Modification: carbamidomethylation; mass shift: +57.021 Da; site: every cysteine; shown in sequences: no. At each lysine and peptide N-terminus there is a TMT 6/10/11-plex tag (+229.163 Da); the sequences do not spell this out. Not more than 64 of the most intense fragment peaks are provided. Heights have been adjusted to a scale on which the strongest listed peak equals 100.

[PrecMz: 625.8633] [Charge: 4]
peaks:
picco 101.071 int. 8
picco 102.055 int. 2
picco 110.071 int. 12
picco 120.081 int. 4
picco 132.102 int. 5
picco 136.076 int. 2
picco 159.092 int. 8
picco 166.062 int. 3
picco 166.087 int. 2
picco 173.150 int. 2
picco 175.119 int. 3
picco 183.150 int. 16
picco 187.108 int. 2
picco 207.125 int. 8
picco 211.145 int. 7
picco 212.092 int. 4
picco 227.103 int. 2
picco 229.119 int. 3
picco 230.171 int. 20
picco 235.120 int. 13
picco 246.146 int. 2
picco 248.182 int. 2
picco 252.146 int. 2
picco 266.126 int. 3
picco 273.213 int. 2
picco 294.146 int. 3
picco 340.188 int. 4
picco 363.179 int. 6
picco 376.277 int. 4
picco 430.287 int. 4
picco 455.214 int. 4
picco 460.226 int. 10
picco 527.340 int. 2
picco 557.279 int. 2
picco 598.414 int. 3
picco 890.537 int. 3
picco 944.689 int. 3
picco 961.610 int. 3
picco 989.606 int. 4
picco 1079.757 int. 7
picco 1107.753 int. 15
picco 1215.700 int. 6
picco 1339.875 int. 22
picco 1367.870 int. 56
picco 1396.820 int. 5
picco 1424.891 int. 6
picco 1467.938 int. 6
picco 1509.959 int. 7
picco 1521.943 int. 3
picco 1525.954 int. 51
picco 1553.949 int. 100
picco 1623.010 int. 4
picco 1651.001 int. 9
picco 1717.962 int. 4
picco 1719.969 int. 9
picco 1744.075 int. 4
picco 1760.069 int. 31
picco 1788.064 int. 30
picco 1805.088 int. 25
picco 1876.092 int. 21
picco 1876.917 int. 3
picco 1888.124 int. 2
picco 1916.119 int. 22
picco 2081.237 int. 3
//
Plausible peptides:
1. KKYPYWPHQPIENL - near certain, 99%
Chemical formula: C112[13C]12H185N24[15N]3O27
Monoisotopic mass: 2499.4247 Da
Intensity explained: 73%
Bonds covered: 9 of 13
Protein's organism: Homo sapiens
Neutral mass: 2499.424 Da
Stretches of unproven order: K1-K2, P4-Y5, P10-E12
Explained peaks:
mz,ion
101.071,immonium Q
102.055,immonium E
110.071,immonium H
132.102,y1
136.076,immonium Y
159.092,immonium W
183.150,internal PI-CO
207.125,internal PH-CO
211.145,internal PI
229.119,y2-NH3
230.171,whole tag
235.120,internal PH
246.146,y2
266.126,internal HQ
340.188,internal PIE
363.179,internal PHQ
944.689,b2
1079.757,a3
1107.753,b3
1339.875,a5
1367.870,b5
1525.954,a6
1553.949,b6
1623.010,a7
1651.001,b7
1760.069,a8
1788.064,b8
1888.124,a9
1916.119,b9

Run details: Species of origin: Homo sapiens. Sample details: strain: iPSC line with NKX2-1 GFP and SFTPC tdTomato reporters; material: iPSC-derived alveolar epithelial type 2 cells; genotype: doxycycline-inducible KRAS G12D in AAVS1; extract: whole proteome; tmt mix: doxycycline vs vehicle. Digestion: trypsin. Mass spectrometer: Q Exactive HF-X. Fragments with a clear isotope pattern were recalculated as singly charged ions.